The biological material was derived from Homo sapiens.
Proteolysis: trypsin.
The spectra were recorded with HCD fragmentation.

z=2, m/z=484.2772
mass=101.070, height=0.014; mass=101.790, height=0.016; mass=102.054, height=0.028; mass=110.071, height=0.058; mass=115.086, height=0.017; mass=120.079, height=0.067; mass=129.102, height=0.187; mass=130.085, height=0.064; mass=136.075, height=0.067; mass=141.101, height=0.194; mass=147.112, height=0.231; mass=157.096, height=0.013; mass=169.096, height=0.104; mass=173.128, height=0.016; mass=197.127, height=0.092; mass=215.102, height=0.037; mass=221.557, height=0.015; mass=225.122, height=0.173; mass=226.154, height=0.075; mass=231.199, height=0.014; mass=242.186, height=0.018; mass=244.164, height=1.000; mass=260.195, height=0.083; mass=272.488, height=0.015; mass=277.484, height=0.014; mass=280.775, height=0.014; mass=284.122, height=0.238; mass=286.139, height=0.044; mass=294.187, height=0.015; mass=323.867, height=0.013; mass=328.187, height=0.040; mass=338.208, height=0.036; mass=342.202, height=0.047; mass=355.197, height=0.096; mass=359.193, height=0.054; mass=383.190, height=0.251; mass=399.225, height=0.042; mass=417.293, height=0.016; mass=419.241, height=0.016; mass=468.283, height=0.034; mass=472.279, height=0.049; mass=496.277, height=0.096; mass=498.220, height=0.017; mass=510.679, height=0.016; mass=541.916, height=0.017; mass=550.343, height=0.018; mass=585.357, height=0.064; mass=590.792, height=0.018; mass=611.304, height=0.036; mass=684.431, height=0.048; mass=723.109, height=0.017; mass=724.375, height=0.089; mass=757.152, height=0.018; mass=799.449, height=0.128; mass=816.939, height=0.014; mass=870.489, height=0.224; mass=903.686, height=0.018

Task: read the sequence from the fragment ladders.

Precursor at m/z 484.2772 and 2+, hence neutral mass 966.540 Da.

y ions: C-terminus first, starting mass water plus a proton (19.018):
y1 147.112: +128.094 = K
y2 244.164: +97.052 = P
y3 359.193: +115.029 = D
y4 472.279: +113.086 = L/I
y5 585.357: +113.078 = L/I
y6 684.431: +99.074 = V
y7 799.449: +115.018 = D
y8 870.489: +71.040 = A
Gap from the last y ion to MH+: 97.06 = P

Start at 1.007 (a proton) and follow the b series from the N-terminus:
b2 169.096: +168.089 = a gap that could be A + P
b3 284.122: +115.026 = D
b4 383.190: +99.068 = V
b5 496.277: +113.087 = L/I

PADVILDPK matches; calculated mass 966.539 Da. These steps cannot tell L from I.

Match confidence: 99%
Annotation: 147.112 = y1 +K, 244.164 = y2 +P, 359.193 = y3 +D, 472.279 = y4 +L, 585.357 = y5 +I, 684.431 = y6 +V, 799.449 = y7 +D, 870.489 = y8 +A, 169.096 = b2 +PA, 284.122 = b3 +D, 383.190 = b4 +V, 496.277 = b5 +I, 129.102 = y1-H2O, 130.085 = y1-NH3, 226.154 = y2-H2O, 141.101 = a2, 355.197 = a4, 468.283 = a5, 215.102 = int DV, 286.139 = int ADV, 328.187 = int DVI, 342.202 = int ILD